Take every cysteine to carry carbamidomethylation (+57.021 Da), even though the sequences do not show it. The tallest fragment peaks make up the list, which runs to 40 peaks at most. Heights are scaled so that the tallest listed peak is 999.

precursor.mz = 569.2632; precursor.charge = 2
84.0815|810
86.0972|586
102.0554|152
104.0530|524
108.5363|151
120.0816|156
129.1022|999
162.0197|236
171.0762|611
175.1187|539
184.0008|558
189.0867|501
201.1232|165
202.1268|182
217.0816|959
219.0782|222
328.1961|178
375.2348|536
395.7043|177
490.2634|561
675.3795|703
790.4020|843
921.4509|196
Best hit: TDMDGKDSIR
Estimated probability: 99%
Close rivals: none in contention
Modified residues: none
Elemental formula: C44H76N14O19S
Monoisotopic mass: 1136.5132 Da
Precursor mass error: -1.2 ppm
Cleavages seen: 6 of 9
Source protein: Carbonyl reductase [NADPH] 3 (CBR3, O75828)
Residues: 233-242
Species: Homo sapiens
Observed mass: 1136.512 Da
Residues the ladder does not order: T1-D2, G5-K6, S8-I9
What each peak is: 175.1187 y1 +R; 375.2348 y3 +SI; 490.2634 y4 +D; 675.3795 y6 +GK; 790.4020 y7 +D; 395.7043 y7++; 921.4509 y8 +M; 217.0816 b2 +TD; 189.0867 a2; 201.1232 internal SI; 84.0815 immonium K-NH3; 86.0972 immonium L/I; 104.0530 immonium M

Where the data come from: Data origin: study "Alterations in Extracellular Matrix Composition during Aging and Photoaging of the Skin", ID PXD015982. Derived from Homo sapiens. Digestion of the proteins employed trypsin. Analysis was carried out on LTQ Orbitrap Velos.